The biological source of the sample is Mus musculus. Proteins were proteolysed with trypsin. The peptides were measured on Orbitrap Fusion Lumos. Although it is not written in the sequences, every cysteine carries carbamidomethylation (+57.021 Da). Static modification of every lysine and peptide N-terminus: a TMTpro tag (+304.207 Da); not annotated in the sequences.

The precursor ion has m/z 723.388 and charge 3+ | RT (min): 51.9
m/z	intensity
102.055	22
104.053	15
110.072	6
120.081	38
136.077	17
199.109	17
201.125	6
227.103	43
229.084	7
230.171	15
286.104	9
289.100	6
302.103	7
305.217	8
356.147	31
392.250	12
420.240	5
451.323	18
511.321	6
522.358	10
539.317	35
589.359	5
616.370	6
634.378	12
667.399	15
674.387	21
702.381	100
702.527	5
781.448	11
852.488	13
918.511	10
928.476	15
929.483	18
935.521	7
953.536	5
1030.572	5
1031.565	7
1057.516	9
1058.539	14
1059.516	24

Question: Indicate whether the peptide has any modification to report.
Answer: No modification to report.

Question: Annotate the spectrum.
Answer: imm. E at 102.055; imm. F at 120.081; internal CGA at 289.100; tag ion at 305.217; a1 at 392.250; b1 at 420.240; y1 at 451.323; b3-H2O at 616.370; b3 at 634.378; y3 at 667.399; b4 at 781.448; b5 at 852.488; b6-H2O at 935.521; b6 at 953.536

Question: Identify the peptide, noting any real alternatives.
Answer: DLTFATFCGAISEK - 90%